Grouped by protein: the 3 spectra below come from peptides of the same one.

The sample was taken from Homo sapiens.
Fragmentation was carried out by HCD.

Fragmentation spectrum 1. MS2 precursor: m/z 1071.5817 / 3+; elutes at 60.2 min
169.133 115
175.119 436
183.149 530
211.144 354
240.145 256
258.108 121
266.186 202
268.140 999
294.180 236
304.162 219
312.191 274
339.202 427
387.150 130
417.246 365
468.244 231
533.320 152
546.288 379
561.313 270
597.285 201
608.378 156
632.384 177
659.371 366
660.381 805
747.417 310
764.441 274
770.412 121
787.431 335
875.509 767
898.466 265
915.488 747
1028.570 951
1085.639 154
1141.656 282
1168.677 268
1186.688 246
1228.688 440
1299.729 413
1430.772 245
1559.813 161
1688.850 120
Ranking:
1. [-17.0265]-QRPPVVSKPLTPLQEEMASLLQQIEIER 99%
Fragment ions: 175.12 -> y(1); 183.15 -> int(PL-CO); 211.14 -> int(PL); 240.15 -> a(2); 258.11 -> int(QE); 268.14 -> b(2); 294.18 -> int(PPV); 304.16 -> y(2); 312.19 -> int(PLT); 339.20 -> int(PLQ); 387.15 -> int(QEE); 417.25 -> y(3); 468.24 -> int(PLQE); 533.32 -> a(5); 546.29 -> y(4); 561.31 -> b(5); 597.29 -> int(PLQEE); 608.38 -> int(PPVVSK); 632.38 -> a(6); 659.37 -> y(5); 660.38 -> b(6); 747.42 -> b(7); 787.43 -> y(6); 875.51 -> b(8); 898.47 -> y(7)-NH3; 915.49 -> y(7); 1028.57 -> y(8); 1085.64 -> b(10); 1141.66 -> y(9); 1168.68 -> b(11)-H2O; 1186.69 -> b(11); 1228.69 -> y(10); 1299.73 -> y(11); 1430.77 -> y(12); 1559.81 -> y(13); 1688.85 -> y(14)

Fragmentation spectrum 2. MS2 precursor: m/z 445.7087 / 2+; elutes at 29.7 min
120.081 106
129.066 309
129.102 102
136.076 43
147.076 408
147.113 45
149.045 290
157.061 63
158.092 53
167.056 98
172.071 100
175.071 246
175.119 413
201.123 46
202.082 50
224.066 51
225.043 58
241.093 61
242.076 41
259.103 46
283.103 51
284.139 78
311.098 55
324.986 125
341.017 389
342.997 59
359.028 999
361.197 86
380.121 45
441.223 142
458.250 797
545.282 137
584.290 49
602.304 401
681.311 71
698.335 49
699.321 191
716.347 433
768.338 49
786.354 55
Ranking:
1. SSNGSPWR 99%
Fragment ions: 147.08 -> a(2); 157.06 -> b(2)-H2O; 158.09 -> y(1)-NH3; 172.07 -> int(NG); 175.07 -> b(2); 175.12 -> y(1); 202.08 -> int(SN); 241.09 -> int(SNG-H2O); 259.10 -> int(SNG); 284.14 -> int(PW); 361.20 -> y(2); 441.22 -> y(3)-NH3; 458.25 -> y(3); 545.28 -> y(4); 584.29 -> y(5)-H2O; 602.30 -> y(5); 698.34 -> y(6)-H2O; 699.32 -> y(6)-NH3; 716.35 -> y(6); 786.35 -> y(7)-NH3

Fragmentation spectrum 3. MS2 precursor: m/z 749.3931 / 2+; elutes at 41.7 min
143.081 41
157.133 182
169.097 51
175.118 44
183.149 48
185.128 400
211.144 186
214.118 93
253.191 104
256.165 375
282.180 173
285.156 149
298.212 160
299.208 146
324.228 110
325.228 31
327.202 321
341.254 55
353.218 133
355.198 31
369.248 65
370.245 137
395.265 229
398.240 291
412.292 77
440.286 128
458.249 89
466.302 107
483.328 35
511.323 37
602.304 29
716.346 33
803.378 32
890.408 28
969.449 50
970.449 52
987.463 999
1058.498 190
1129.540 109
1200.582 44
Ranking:
1. LALAAAPSSNGSPWR 99%
Fragment ions: 143.08 -> int(AA); 157.13 -> a(2); 169.10 -> int(AP); 175.12 -> y(1); 185.13 -> b(2); 214.12 -> int(AAA); 256.17 -> int(ALA); 298.21 -> b(3); 327.20 -> int(ALAA); 341.25 -> a(4); 369.25 -> b(4); 412.29 -> a(5); 440.29 -> b(5); 458.25 -> y(3); 483.33 -> a(6); 511.32 -> b(6); 602.30 -> y(5); 716.35 -> y(6); 803.38 -> y(7); 890.41 -> y(8); 969.45 -> y(9)-H2O; 970.45 -> y(9)-H2O isotope; 987.46 -> y(9); 1058.50 -> y(10); 1129.54 -> y(11); 1200.58 -> y(12)

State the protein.
Large ribosomal subunit protein mL46 (MRPL46, Q9H2W6).

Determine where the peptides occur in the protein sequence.
LALAAAPSSNGSPWR (32-46), SSNGSPWR (39-46), QRPPVVSKPLTPLQEEMASLLQQIEIER (54-81).

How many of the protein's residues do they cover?
The coverage comes to 43 of 279 residues, or 15%.